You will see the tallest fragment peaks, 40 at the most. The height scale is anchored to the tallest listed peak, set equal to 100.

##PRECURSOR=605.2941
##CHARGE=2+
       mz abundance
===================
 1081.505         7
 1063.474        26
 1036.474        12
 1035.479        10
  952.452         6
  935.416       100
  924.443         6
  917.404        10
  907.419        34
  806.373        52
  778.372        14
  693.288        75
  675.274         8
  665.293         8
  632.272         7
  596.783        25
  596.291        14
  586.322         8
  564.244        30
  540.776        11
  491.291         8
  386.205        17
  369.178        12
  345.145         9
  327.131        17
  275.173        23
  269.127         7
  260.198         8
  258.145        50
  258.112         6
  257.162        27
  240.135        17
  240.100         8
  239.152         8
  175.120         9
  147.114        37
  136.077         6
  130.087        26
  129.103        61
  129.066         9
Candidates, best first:
* ERYDEIEQK (prob. 99%)
Monoisotopic mass: 1208.5673 Da; Precursor mass error: +5.2 ppm; Bond coverage: 7 of 8; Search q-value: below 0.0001; Order not shown by the fragments: Y3-D4
Fragment ions: 129.103 = y(1)-18, 130.087 = y(1)-17, 136.077 = immonium Y, 147.114 = y(1), 240.100 = internal EQ-18, 257.162 = y(2)-18, 258.112 = internal EQ, 258.145 = y(2)-17, 269.127 = b(2)-17, 275.173 = y(2), 386.205 = y(3)-18, 540.776 = y(8)^2, 564.244 = b(4), 596.291 = precursor-18^2, 596.783 = precursor-17^2, 665.293 = a(5), 675.274 = b(5)-18, 693.288 = b(5), 806.373 = b(6), 907.419 = a(7), 917.404 = b(7)-18, 924.443 = y(7), 935.416 = b(7), 1035.479 = a(8), 1036.474 = a(8) isotope, 1063.474 = b(8)

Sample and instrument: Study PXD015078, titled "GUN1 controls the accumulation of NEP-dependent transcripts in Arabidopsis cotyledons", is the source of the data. Organism: Arabidopsis thaliana. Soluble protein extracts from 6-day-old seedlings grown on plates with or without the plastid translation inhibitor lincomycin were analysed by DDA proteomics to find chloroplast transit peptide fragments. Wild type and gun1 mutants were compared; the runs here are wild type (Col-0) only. Recorded for this sample: strain: Col-0; genotype: wild type; material: seedlings (cotyledons); treatment: none (no lincomycin); time: 6 days after sowing; extract: soluble protein fraction. Proteins were subjected to digestion with trypsin. Mass spectrometer used: Q Exactive.